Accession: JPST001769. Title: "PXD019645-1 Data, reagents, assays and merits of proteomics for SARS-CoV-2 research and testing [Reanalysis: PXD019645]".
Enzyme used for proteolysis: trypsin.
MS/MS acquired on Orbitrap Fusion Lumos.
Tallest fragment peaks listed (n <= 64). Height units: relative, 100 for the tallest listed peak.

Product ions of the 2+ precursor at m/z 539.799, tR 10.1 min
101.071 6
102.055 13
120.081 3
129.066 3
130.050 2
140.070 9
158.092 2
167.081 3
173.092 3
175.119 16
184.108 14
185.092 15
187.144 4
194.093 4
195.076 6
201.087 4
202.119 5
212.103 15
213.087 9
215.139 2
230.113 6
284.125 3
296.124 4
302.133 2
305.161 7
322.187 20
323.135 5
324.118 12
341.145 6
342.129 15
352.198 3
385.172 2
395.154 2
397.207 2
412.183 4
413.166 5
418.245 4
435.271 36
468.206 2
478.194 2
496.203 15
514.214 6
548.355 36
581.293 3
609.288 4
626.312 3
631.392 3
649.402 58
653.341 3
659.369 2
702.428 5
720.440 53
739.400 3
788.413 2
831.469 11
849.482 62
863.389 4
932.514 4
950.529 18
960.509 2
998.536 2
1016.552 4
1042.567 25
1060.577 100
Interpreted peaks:
* 175.12 = y1
* 322.19 = y2
* 435.27 = y3
* 548.36 = y4
* 649.40 = y5
* 720.44 = y6
* 849.48 = y7
* 950.53 = y8
* 230.11 = b2
* 158.09 = y1-NH3
* 305.16 = y2-NH3
* 418.25 = y3-NH3
* 631.39 = y5-H2O
* 702.43 = y6-H2O
* 831.47 = y7-H2O
* 932.51 = y8-H2O
* 212.10 = b2-H2O
* 213.09 = b2-NH3
* 341.15 = b3-H2O
* 342.13 = b3-NH3
* 412.18 = b4-H2O
* 413.17 = b4-NH3
* 514.21 = b5-NH3
* 626.31 = b6-H2O
* 739.40 = b7-H2O
* 101.07 = a1
* 202.12 = a2
* 173.09 = internal-AT
* 187.14 = internal-TL-CO
* 201.09 = internal-EA
* 215.14 = internal-TL
* 284.13 = internal-TEA-H2O
* 302.13 = internal-TEA
* 102.06 = imm(E)
* 120.08 = imm(F)
Sequence: QTEATLLFR
Estimated probability: 99%
Chemical formula: C48H79N13O15
Intensity explained: 64%
Cleavages seen: 8 of 8
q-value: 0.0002
Precursor neutral mass: 1077.583 Da
Stretches of unproven order: none